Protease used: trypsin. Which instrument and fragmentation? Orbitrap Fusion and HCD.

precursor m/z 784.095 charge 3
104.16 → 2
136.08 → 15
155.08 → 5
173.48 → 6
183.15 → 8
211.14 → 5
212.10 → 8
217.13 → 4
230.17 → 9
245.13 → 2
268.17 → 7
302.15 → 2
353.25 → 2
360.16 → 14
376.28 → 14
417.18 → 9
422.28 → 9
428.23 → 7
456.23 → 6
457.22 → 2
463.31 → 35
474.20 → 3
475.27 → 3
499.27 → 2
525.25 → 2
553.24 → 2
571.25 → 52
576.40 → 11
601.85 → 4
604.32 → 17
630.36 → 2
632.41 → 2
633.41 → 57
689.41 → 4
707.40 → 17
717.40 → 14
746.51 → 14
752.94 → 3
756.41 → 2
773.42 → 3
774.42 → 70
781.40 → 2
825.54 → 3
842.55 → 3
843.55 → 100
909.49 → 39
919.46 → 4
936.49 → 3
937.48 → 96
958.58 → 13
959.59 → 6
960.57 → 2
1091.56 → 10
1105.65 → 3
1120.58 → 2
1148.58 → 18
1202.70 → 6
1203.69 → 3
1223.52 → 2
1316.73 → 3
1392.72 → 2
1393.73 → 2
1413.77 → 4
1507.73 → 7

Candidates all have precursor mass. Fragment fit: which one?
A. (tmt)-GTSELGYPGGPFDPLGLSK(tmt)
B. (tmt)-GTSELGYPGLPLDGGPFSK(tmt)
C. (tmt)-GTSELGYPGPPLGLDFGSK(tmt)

Option A, (tmt)-GTSELGYPGGPFDPLGLSK(tmt).

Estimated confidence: very high, 99%
Interpreted peaks:
ion	m/z
y(1)	376.28
y(2)	463.31
y(3)	576.40
y(4)	633.41
y(5)	746.51
y(6)	843.55
y(6)^2+	422.28
y(7)	958.58
y(8)	1105.65
y(9)	1202.70
y(9)^2+	601.85
y(10)^2+	630.36
y(11)	1316.73
y(12)^2+	707.40
b(3)	475.27
b(4)	604.32
b(5)	717.40
b(6)	774.42
b(7)	937.48
b(9)	1091.56
b(10)	1148.58
b(13)	1507.73
y(6)-H2O	825.54
b(6)-H2O	756.41
b(7)-H2O	919.46
a(7)	909.49
a(10)	1120.58
PG internal	155.08
PL-CO internal	183.15
PL internal	211.14
PGG internal	212.10
PF-CO internal	217.13
PF internal	245.13
PLG internal	268.17
GPF internal	302.15
PFD internal	360.16
GPFD internal	417.18
PGGPFD internal	571.25
imm. Y	136.08
cleaved tag	230.17